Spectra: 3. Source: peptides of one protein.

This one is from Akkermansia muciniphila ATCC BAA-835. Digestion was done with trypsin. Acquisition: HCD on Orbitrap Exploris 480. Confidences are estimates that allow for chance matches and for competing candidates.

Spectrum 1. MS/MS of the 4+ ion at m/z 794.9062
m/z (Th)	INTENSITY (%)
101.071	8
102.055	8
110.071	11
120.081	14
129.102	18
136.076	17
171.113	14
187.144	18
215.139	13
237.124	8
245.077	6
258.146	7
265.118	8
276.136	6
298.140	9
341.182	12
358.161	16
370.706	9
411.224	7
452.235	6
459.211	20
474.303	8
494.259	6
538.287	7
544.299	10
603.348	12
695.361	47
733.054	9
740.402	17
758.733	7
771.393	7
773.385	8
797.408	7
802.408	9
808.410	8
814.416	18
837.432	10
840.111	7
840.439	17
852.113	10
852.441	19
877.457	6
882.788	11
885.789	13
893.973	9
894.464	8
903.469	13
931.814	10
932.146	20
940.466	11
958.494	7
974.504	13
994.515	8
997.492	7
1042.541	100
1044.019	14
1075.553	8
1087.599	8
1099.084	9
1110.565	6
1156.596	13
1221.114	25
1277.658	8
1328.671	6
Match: LGSTYTIEDIPAELKEEAELAYHELVSR
Reliability: 99%
Fragment assignments: 474.30 y4, 603.35 y5, 740.40 y6, 370.71 y6++, 903.47 y7, 452.24 y7++, 974.50 y8, 1087.60 y9, 544.30 y9++, 773.39 y13++, 837.43 y14++, 893.97 y15++, 958.49 y16++, 1042.54 y18++, 695.36 y18+++, 1099.08 y19++, 733.05 y19+++, 1156.60 y20++, 771.39 y20+++, 1221.11 y21++, 814.42 y21+++, 1277.66 y22++, 852.11 y22+++, 885.79 y23+++, 171.11 b2, 258.15 b3, 341.18 b4-H2O, 187.14 internal TI-CO, 215.14 internal TI, 237.12 internal TY-CO, 245.08 internal ED, 265.12 internal TY, 298.14 internal PAE, 358.16 internal IED, 411.22 internal IPAE, 459.21 internal TIED, 102.06 imm E, 110.07 imm H, 136.08 imm Y, 852.44 y22+++ isotope

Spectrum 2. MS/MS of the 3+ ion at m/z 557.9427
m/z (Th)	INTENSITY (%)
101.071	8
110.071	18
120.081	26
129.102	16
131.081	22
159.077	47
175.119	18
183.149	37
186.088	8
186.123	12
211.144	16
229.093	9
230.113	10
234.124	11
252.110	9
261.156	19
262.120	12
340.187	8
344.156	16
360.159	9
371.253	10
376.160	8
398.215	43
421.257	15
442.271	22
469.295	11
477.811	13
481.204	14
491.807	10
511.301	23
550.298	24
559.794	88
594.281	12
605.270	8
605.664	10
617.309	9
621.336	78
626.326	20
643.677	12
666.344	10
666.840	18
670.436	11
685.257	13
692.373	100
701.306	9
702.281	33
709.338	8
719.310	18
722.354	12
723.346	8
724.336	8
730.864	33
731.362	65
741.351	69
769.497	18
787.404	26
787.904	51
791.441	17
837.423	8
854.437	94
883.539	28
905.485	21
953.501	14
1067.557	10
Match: TGANFNNVLDDIHNK
Reliability: 99%
Fragment assignments: 261.16 y2, 131.08 y2++, 398.22 y3, 511.30 y4, 626.33 y5, 741.35 y6, 854.44 y7, 953.50 y8, 1067.56 y9, 159.08 b2, 230.11 b3, 344.16 b4, 605.27 b6, 719.31 b7, 129.10 y1-H2O, 723.35 y6-H2O, 701.31 b7-H2O, 702.28 b7-NH3, 376.16 internal NFN, 481.20 internal DDIH, 110.07 imm H, 120.08 imm F
Probably co-isolated: KKGVLSGVNVAAEVFR, 3+, precursor 558.66. Ions: 175.12 y1, 421.26 y3, 550.30 y4, 621.34 y5, 692.37 y6, 769.50 b8, 791.44 y7, 883.54 b9, 905.49 y8

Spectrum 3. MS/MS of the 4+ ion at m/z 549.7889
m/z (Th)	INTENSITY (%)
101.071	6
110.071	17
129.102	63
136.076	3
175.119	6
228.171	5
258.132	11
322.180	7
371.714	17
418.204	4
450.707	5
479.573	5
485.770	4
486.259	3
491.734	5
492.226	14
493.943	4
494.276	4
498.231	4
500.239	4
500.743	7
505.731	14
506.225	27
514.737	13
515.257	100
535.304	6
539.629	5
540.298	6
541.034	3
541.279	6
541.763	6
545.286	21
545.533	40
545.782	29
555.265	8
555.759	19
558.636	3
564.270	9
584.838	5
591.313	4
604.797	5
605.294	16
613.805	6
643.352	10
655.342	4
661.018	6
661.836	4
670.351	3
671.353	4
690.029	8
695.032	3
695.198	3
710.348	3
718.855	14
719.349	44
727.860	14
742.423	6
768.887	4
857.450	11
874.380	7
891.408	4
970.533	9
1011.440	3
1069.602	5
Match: QSGGRGQYGHVVIDVKPNER
Reliability: 99%
Fragment assignments: 175.12 y1, 418.20 y3, 515.26 y4, 258.13 y4++, 643.35 y5, 322.18 y5++, 742.42 y6, 371.71 y6++, 857.45 y7, 970.53 y8, 485.77 y8++, 1069.60 y9, 535.30 y9++, 584.84 y10++, 661.02 y18+++, 690.03 y19+++, 891.41 b9, 514.74 b10++, 564.27 b11++, 613.81 b12++, 670.35 b13++, 727.86 b14++, 498.23 y4-NH3, 874.38 b9-NH3, 1011.44 b10-NH3, 505.73 b10-H2O++, 506.23 b10-NH3++, 555.27 b11-H2O++, 555.76 b11-NH3++, 604.80 b12-H2O++, 605.29 b12-NH3++, 661.84 b13-NH3++, 718.86 b14-H2O++, 719.35 b14-NH3++, 768.89 b15-NH3++, 101.07 a1, 545.29 prec-H2O++++, 545.53 prec-NH3++++, 228.17 internal VK, 110.07 imm H, 136.08 imm Y, 545.78 prec-NH3++++ isotope

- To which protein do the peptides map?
  Elongation factor G (fusA, B2UMU2).

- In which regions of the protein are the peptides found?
  TGANFNNVLDDIHNK (161-175), LGSTYTIEDIPAELKEEAELAYHELVSR (213-240), QSGGRGQYGHVVIDVKPNER (522-541).

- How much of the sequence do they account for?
  The peptides cover 63 of the 715 residues, i.e. 9%.